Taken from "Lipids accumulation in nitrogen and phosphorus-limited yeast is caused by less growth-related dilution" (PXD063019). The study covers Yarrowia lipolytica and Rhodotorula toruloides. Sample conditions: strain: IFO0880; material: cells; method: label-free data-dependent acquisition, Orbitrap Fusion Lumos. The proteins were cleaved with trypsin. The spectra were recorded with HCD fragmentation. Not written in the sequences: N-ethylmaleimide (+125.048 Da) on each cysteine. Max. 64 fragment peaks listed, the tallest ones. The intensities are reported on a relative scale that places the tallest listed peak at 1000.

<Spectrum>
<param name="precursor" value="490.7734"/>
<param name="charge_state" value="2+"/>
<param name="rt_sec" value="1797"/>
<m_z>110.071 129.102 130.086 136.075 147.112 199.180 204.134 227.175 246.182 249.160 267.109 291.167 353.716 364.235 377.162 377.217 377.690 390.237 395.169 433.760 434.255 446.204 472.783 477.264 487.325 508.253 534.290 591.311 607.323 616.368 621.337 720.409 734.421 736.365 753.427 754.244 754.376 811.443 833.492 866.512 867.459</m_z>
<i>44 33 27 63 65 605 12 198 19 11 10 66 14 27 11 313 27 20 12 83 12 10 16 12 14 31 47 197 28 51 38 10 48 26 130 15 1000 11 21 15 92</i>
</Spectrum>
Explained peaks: 129.102 y1-H2O; 130.086 y1-NH3; 136.075 immonium Y; 147.112 y1; 199.180 a2; 204.134 y2; 227.175 b2; 291.167 y3; 377.690 y8 2+; 390.237 b3; 477.264 y5; 534.290 y6; 591.311 b6; 736.365 y8-H2O; 754.376 y8; 867.459 y9
Top candidate: IIYGGSVSGK (0.99)
PTMs: none
Molecular formula: C44H73N11O14
Matched intensity: 71%
Measured neutral mass: 979.532 Da